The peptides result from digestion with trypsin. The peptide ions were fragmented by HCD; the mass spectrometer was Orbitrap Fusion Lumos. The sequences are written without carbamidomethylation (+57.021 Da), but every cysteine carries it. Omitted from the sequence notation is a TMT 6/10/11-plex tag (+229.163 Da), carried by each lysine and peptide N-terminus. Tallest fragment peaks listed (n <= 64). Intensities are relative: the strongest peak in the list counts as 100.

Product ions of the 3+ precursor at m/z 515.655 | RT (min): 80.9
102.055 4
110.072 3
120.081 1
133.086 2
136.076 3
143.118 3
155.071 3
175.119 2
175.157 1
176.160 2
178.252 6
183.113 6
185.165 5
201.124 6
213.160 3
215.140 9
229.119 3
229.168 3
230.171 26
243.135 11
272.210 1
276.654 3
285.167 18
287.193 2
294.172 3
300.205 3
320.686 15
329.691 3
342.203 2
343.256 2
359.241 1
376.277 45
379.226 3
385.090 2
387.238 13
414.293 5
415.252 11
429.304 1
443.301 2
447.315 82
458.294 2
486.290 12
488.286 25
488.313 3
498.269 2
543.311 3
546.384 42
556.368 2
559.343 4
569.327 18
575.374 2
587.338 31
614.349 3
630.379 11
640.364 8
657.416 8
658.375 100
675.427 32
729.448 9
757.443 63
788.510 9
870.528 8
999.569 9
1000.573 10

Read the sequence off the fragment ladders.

The precursor's neutral mass is 1543.943 Da, given m/z 515.655 and charge 3+.

y ions: C-terminus first, starting mass water plus a proton (19.018):
y1 376.277: +357.259 = K(+229.16)
y2 447.315: +71.038 = A
y3 546.384: +99.069 = V
y4 675.427: +129.043 = E
y5 788.510: +113.083 = L/I
From the last y ion up to MH+: 756.44 = an unassigned stretch

Take a proton (1.007) as the start and read the b series from the N-terminus:
b1 287.193: +286.186 = G with the terminal +229.16
b2 415.252: +128.059 = Q
b3 486.290: +71.038 = A
b4 587.338: +101.048 = T
b5 658.375: +71.037 = A
b6 757.443: +99.068 = V
b7 870.528: +113.085 = L/I
b8 999.569: +129.041 = E
What is left from the last b ion to MH+ less water: 527.37 = an unassigned stretch

The peptide GQATAVIEVAK is the match, with a theoretical mass of 1543.934 Da. The masses do not tell L from I, so that choice is not read from the ladders.

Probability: 99%
Annotated peaks:
  658.38 b5
  447.32 y2
  757.44 b6
  376.28 y1
  546.38 y3
  675.43 y4
  587.34 b4
  230.17 tag ion
  569.33 b4-H2O
  486.29 b3
  630.38 a5
  415.25 b2
  243.14 int IE
  1000.57 b8 isotope
  788.51 y5
  729.45 a6
  999.57 b8
  215.14 int IE-CO
  640.36 b5-H2O
  870.53 b7
  657.42 y4-H2O
  201.12 int EV-CO
  185.17 int VI-CO
  102.06 Imm-E
  559.34 a4
  229.12 int EV
  213.16 int VI
  287.19 b1
  458.29 a3
  342.20 int VIE
  429.30 y2-H2O